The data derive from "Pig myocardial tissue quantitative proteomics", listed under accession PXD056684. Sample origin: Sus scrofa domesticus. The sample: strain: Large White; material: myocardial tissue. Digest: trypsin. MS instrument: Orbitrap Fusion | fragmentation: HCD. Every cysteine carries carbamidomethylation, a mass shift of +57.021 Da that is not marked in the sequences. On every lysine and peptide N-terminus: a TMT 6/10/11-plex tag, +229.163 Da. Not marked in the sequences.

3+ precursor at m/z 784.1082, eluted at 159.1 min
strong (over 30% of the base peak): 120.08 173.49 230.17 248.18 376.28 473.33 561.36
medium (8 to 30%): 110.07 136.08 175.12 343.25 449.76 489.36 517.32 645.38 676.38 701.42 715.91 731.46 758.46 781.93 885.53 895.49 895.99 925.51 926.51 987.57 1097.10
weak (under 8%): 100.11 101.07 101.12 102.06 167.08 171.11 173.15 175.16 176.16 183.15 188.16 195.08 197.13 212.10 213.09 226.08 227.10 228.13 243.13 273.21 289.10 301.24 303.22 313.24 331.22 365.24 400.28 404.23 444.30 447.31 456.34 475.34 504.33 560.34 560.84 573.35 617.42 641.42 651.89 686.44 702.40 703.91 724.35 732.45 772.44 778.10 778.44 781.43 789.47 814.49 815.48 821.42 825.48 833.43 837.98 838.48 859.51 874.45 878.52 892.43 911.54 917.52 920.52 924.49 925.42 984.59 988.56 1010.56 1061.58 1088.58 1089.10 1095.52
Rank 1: TIEELEKEMLN(deam)GQK (confidence 0.65); alternatively TLEELEKEMLN(deam)GQK (confidence 0.30)
Annotation (top candidate):
mz,ion
230.17,intact tag
376.28,y1
561.36,y3
895.99,b11^2 isotope
676.38,y4
895.49,b11^2
715.91,b8^2
926.51,b6-18
781.93,b9^2 isotope
778.44,prec-17^3
101.07,imm(Q)
331.22,b1
444.30,b2
772.44,y5-17
815.48,b5
789.47,y5
838.48,b10^2 isotope
781.43,b9^2
102.06,imm(E)
1010.56,y13^2
703.91,y8^2
303.22,a1
573.35,b3
837.98,b10^2
504.33,y2
920.52,y6
778.10,prec-18^3